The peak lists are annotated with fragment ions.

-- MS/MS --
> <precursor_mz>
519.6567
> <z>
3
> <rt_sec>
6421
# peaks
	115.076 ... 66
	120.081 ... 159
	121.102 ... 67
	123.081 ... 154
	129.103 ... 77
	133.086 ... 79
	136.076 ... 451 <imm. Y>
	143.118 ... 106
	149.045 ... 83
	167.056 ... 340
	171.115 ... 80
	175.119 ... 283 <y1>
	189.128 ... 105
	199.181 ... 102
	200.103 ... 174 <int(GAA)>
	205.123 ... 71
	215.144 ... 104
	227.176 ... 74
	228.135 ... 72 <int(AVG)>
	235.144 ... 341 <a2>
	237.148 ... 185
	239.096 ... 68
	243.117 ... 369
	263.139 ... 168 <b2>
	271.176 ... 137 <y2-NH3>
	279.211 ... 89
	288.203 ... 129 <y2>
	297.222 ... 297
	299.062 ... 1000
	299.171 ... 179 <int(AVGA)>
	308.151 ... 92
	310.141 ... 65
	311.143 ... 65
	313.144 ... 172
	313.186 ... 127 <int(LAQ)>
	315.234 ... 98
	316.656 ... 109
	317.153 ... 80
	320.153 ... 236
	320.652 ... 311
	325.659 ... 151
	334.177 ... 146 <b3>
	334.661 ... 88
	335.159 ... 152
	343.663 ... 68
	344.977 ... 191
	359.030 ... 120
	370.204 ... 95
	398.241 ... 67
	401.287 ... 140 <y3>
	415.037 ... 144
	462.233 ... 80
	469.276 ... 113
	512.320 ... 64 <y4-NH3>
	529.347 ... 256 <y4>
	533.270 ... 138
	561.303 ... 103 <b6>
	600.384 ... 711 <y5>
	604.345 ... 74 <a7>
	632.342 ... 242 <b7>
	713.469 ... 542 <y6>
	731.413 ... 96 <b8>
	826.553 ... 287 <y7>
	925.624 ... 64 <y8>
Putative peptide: VYAVGAAVILAQLLR (99%)
Mods: none
Calculated mass: 1555.9450 Da
Explained intensity: 43%
From protein: Polyprenol dehydrogenase (DHRSX, Q8N5I4)
Position in protein: 13-27
Species: Homo sapiens
Neutral mass: 1555.948 Da
Order taken from the database: V1-Y2, V4-A6

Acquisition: The sample analysed here came from Homo sapiens. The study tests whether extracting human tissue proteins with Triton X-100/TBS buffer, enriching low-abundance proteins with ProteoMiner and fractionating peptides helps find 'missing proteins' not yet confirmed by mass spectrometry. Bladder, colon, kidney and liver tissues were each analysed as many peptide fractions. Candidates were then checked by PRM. Recorded for this sample: material: colon tissue; method: LC-MS/MS, Q Exactive HF. Proteolytic enzyme: trypsin. Fragmentation type: HCD.